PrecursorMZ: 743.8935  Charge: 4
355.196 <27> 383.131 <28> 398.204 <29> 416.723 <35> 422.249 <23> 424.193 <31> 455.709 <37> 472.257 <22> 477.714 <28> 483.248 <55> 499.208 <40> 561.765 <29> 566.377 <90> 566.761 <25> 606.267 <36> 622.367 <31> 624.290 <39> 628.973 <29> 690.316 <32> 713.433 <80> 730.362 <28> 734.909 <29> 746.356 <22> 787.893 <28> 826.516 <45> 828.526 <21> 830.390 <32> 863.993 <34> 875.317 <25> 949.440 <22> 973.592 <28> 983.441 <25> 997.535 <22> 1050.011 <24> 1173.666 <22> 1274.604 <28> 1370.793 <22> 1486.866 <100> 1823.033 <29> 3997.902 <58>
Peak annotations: y5+ 566.377, b10-H2O++ 566.761, b11++ 624.290, y6+ 713.433, y7+ 826.516, b15++ 830.390, y8+ 973.592, y13+ 1370.793, y17+ 1823.033
Best candidate: KTHTC(cam)PPC(cam)PAPELLGGPSVFLFPPKPK 90%
Elemental formula: C138H214N34O35S2
Monoisotopic mass: 2971.5452 Da
Precursor error: -0.1 ppm
Backbone bonds with an ion: 8 of 26
Termini: one end was not made by the enzyme

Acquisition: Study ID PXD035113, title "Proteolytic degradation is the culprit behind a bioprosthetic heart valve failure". Origin (species): Homo sapiens. Protein cleavage by trypsin. Spectra from maXis.